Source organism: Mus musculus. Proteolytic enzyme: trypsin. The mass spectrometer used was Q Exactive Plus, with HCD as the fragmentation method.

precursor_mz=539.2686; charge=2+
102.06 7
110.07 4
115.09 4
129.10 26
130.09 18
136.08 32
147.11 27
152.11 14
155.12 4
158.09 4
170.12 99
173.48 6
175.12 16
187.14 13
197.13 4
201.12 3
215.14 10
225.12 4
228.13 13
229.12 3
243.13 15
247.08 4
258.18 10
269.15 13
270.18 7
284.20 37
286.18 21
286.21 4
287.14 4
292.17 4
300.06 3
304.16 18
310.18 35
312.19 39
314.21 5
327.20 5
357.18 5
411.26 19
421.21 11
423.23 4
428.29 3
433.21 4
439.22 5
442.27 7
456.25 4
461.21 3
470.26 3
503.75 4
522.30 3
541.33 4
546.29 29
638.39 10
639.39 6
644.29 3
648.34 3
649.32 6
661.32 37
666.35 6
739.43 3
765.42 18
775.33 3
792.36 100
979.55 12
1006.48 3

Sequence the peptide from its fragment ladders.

Precursor: m/z 539.2686; charge: 2+; neutral mass: 1076.523 Da.

Stepping through the y ions from the C-terminus, beginning from water plus a proton (19.018):
y1 175.12: +156.10 = R
y2 304.16: +129.04 = E
y3 433.21: +129.05 = E
y4 546.29: +113.08 = L/I
y5 661.32: +115.03 = D
y6 792.36: +131.04 = M
From the final y ion to the full peptide (MH+): 285.17 = a gap (residues unknown)

Sequence with mass gaps: [285.17 Da]MDLEER. Mass does not tell L from I, so L stands for either.

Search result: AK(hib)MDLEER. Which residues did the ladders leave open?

285.17 Da is AK(hib), whose residues add up to 285.169.
Peptide mass: 1076.517 Da (calculated).

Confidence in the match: 0.90
Identified fragments:
- 102.06: imm. E
- 158.09: y1-NH3+
- 175.12: y1+
- 258.18: a2+
- 269.15: b2-NH3+
- 286.18: b2+
- 287.14: y2-NH3+
- 304.16: y2+
- 433.21: y3+
- 461.21: K(hib)MD internal
- 503.75: y7++
- 546.29: y4+
- 644.29: y5-NH3+
- 661.32: y5+
- 775.33: y6-NH3+
- 792.36: y6+